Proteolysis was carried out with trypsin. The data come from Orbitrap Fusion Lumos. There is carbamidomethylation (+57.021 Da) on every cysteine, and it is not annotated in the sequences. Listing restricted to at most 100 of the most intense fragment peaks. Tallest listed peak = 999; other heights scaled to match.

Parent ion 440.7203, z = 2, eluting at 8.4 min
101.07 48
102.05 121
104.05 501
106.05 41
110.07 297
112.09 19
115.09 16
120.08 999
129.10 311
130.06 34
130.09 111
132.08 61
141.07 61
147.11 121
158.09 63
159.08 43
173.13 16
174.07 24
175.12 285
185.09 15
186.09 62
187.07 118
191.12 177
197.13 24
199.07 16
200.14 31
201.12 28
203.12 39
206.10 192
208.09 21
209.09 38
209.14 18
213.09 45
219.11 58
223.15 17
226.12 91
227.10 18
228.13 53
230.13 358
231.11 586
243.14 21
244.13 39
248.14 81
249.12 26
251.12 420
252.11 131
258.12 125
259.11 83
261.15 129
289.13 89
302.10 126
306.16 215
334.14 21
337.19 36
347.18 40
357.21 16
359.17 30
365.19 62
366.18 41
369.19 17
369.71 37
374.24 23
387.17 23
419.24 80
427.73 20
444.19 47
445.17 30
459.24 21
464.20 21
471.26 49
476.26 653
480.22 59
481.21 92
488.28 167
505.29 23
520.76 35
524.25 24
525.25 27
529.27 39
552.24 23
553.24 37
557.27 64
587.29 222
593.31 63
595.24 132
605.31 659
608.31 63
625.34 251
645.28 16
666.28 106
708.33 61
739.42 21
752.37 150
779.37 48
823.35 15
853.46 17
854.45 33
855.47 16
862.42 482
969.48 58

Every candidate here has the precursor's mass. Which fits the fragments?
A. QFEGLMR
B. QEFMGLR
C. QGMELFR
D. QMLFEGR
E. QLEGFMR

A - QFEGLMR. b and y ions with a match: 6 for A, 3 for B, 3 for C, 2 for D and 3 for E.

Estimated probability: 99%
Explained peaks: 175.12 = y1 | 306.16 = y2 | 419.24 = y3 | 476.26 = y4 | 605.31 = y5 | 752.37 = y6 | 158.09 = y1-17 | 289.13 = y2-17 | 459.24 = y4-17 | 587.29 = y5-18 | 258.12 = b2-18 | 259.11 = b2-17 | 387.17 = b3-18 | 444.19 = b4-18 | 445.17 = b4-17 | 557.27 = b5-18 | 101.07 = a1 | 248.14 = a2 | 159.08 = int(EG-28) | 187.07 = int(EG) | 334.14 = int(FEG) | 102.05 = imm(E) | 104.05 = imm(M) | 112.09 = imm(R-17) | 120.08 = imm(F)
Likely also present: MFADDLHNLNK, 3+, precursor 439.88. Ions: 147.11 = y1 | 261.15 = y2 | 374.24 = y3 | 488.28 = y4 | 625.34 = y5 | 853.46 = y7